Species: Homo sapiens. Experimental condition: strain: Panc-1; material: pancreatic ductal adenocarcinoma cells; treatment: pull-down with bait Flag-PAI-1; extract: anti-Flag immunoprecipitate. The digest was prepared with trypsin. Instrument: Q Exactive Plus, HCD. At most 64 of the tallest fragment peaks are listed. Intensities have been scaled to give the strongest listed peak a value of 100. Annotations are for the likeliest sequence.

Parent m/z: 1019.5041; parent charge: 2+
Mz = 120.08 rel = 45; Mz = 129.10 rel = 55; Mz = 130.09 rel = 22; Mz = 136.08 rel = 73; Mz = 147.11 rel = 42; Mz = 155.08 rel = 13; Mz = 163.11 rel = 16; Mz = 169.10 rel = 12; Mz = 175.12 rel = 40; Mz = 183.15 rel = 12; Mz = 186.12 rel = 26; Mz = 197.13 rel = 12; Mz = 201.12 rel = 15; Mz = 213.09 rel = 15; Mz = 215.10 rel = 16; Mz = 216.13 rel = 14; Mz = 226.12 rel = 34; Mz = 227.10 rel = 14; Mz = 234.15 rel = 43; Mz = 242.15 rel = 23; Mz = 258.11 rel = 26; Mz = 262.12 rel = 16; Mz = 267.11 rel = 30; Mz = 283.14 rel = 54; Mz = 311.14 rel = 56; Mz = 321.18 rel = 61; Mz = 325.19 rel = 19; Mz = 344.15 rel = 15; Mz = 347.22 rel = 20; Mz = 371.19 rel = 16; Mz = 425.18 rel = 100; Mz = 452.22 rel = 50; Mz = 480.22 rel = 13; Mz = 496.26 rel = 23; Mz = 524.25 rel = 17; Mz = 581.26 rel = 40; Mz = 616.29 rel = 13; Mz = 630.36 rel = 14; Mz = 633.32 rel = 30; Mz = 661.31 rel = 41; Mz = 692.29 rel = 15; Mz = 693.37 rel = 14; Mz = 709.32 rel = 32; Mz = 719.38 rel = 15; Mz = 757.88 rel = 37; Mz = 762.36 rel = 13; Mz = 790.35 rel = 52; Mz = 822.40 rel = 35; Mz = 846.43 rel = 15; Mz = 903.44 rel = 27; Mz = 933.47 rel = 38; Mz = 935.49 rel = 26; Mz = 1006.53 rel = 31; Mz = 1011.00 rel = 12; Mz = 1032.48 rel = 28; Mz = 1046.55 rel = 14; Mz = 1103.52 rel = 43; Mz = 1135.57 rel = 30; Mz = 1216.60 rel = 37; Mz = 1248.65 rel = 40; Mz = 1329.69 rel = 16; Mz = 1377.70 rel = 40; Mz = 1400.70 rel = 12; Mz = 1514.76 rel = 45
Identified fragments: 120.08 immonium F, 129.10 y1-H2O, 130.09 y1-NH3, 136.08 immonium Y, 147.11 y1, 216.13 y2-H2O, 234.15 y2, 242.15 internal LQ, 258.11 internal QE, 262.12 internal FN, 267.11 internal HE, 283.14 a2, 311.14 b2, 321.18 y3, 371.19 internal LQE, 425.18 b3, 452.22 y4, 480.22 internal NVHE, 496.26 a4, 524.25 b4, 581.26 y5, 633.32 a5, 661.31 b5, 692.29 y6-NH3, 709.32 y6, 757.88 y13++, 762.36 a6, 790.35 b6, 822.40 y7, 903.44 b7, 935.49 y8, 1006.53 y9, 1011.00 p-NH3++, 1032.48 b8, 1103.52 b9, 1135.57 y10, 1216.60 b10, 1248.65 y11, 1329.69 b11, 1377.70 y12, 1514.76 y13
Possible sequences:
- YFNVHELEALLQEMSSK: firm
Calculated mass: 2036.9877 Da
Mass error: +2.9 ppm
Species: Homo sapiens
Order not fixed by the main ion series: Y1-F2